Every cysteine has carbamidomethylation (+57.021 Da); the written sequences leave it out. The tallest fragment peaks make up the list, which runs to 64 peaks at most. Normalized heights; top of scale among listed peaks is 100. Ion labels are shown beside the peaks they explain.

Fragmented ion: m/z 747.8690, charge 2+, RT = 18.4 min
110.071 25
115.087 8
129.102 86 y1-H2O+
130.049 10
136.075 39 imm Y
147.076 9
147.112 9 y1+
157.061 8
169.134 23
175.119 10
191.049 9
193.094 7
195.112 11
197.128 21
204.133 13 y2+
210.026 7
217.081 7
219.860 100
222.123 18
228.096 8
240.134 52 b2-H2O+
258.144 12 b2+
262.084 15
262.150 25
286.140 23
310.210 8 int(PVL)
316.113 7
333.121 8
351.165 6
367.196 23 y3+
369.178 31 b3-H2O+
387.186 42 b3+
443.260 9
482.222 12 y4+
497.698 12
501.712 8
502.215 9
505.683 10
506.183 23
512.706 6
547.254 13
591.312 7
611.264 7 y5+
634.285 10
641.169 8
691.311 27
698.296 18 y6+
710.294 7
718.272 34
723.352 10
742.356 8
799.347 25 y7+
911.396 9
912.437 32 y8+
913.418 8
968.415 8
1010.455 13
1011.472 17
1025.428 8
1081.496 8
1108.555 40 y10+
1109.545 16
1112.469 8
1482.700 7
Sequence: EKEPVLTSEDYGK, probability 0.99
Modifications: none | Molecular formula: C65H103N15O25 | Monoisotopic mass: 1493.7250 Da | Precursor mass error: -1.0 ppm | Bond coverage: 10 of 12 | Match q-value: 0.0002

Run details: The digestion used trypsin. Fragmentation: HCD; instrument: Q Exactive HF.